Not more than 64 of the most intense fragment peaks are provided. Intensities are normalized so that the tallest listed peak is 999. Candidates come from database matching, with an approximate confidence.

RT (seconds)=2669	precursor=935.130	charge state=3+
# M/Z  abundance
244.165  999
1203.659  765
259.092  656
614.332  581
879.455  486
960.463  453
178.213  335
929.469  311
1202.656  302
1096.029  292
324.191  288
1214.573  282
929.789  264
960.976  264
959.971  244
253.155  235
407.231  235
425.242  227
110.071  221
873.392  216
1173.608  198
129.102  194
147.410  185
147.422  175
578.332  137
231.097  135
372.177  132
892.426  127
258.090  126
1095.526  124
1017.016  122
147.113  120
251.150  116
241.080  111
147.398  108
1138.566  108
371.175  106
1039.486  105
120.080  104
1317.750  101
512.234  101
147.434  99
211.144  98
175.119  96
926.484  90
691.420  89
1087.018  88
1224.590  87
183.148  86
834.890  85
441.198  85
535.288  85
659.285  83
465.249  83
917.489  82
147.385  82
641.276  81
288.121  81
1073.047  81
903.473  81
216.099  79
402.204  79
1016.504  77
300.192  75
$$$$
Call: EELSAELLHLSLNTDVC(cam)HQPC(cam)IPK 0.99
Modifications: carbamidomethylation on C17 and carbamidomethylation on C21
Elemental formula: C120H195N33O40S2
Observed mass: 2802.368 Da
Residues the ladder does not order: S4-E6, H9-L10, S11-D15, H18-Q19, P20-I22
Matched peaks: y(2) (244.165); b(2) (259.092); y(5) (614.332); y(7) (879.455); y(16)^2+ M+1 (960.463); p-NH3^3+ (929.469); b(19)^2+ M+1 (1096.029); p-NH3^3+ M+1 (929.789); y(16)^2+ M+2 (960.976); y(16)^2+ (959.971); immonium H (110.071); y(1)-H2O (129.102); a(2) (231.097); b(3) (372.177); internal PC(cam) (258.090); b(19)^2+ (1095.526); y(17)^2+ M+1 (1017.016); y(1) (147.113); internal LH (251.150); b(2)-H2O (241.080); y(9) (1138.566); internal PC(cam)I (371.175); y(8) (1039.486); b(5)-H2O (512.234); internal IP (211.144); b(19)-NH3^2+ (1087.018); internal IP-CO (183.148); y(14)^2+ (834.890); b(4)-H2O (441.198); b(6) (659.285); b(6)-H2O (641.276); internal SAE (288.121); y(18)^2+ (1073.047); internal NT (216.099); y(17)^2+ (1016.504)

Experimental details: Recorded for this sample: run type: standard; material: synthetic tryptic peptide pool. Which instrument and fragmentation? Orbitrap Fusion ETD and HCD. The peptides are synthetic standards.